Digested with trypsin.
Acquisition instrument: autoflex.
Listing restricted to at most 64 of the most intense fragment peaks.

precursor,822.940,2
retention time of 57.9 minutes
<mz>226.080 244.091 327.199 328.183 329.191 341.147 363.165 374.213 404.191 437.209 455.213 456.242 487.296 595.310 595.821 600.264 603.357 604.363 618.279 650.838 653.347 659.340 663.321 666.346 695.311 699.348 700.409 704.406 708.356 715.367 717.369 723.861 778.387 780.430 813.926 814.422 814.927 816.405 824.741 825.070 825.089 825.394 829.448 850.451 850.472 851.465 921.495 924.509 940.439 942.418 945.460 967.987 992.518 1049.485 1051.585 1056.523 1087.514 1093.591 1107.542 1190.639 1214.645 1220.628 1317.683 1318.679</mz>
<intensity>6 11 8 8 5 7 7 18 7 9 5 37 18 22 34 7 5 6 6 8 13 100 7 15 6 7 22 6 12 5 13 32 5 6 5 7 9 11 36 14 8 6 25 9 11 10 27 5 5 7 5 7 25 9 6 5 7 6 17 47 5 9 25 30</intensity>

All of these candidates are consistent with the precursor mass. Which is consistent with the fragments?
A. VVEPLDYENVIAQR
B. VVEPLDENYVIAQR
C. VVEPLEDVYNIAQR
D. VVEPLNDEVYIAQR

VVEPLDYENVIAQR (A). b and y ions matched: 14 for A, 10 for B, 8 for C and 8 for D.

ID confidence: 99%
Peaks accounted for: b3 (328.183); y3 (374.213); internal-EPLD (455.213); y4 (487.296); internal-PLDYE (618.279); y11-NH3 2+ (650.838); b6 (653.347); y11 2+ (659.340); y6 (700.409); y12 2+ (723.861); precursor-H2O 2+ (813.926); precursor-NH3 2+ (814.422); precursor-NH3 2+ M+1 (814.927); b7 (816.405); y7 (829.448); b8 (945.460); y8 (992.518); y9 (1107.542); y10 (1220.628); y11 (1317.683); y11 M+1 (1318.679)
Probable second peptide in the scan: VINEPTAAALAYGLDK (2+, m/z 823.44): b3 (327.199); b4 (456.242); y5 (595.310); y6 (666.346); y9 (921.495); y11 (1093.591); y12 (1190.639); b12 (1214.645)